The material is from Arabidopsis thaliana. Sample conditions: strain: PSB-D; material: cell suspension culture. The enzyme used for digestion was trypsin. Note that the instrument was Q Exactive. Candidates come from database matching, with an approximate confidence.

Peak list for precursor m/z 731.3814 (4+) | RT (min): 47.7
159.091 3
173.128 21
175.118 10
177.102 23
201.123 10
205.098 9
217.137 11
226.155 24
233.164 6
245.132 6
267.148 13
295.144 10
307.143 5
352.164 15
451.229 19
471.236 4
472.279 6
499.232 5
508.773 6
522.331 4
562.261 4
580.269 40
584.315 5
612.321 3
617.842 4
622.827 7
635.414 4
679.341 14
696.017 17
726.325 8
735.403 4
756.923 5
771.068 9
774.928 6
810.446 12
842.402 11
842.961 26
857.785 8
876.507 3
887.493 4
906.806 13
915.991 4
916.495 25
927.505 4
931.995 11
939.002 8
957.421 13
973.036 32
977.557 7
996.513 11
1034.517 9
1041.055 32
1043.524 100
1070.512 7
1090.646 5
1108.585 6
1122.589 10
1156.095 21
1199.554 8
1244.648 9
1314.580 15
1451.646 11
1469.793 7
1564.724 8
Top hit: GFFFLPKPPTLILHDEIDYVEFER 0.99
Chemical formula: C142H204N30O37
Monoisotopic mass: 2921.5004 Da
Explained intensity: 64%
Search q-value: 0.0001
Protein match: FACT complex subunit SSRP1 (SSRP1, Q05153)
Protein's organism: Arabidopsis thaliana
Neutral mass: 2921.496 Da
Ions assigned:
175.118  y1 +R
451.229  y3 +FE
580.269  y4 +E
679.341  y5 +V
842.402  y6 +Y
957.421  y7 +D
1070.512  y8 +I
1199.554  y9 +E
1314.580  y10 +D
1451.646  y11 +H
726.325  y11(2+)
1564.724  y12 +L
1043.524  y17(2+)
696.017  y17(3+)
1156.095  y19(2+) +PK
771.068  y19(3+)
857.785  y21(3+) +FL
906.806  y22(3+) +F
205.098  b2 +GF
352.164  b3 +F
499.232  b4 +F
612.321  b5 +L
1041.055  b18(2+)
1122.589  b19(2+) +Y
562.261  y4-H2O
1034.517  y17-H2O(2+)
177.102  a2
471.236  a4
226.155  int(PK)
267.148  int(FF-CO)
295.144  int(FF)
522.331  int(PPTLI)
635.414  int(PPTLIL)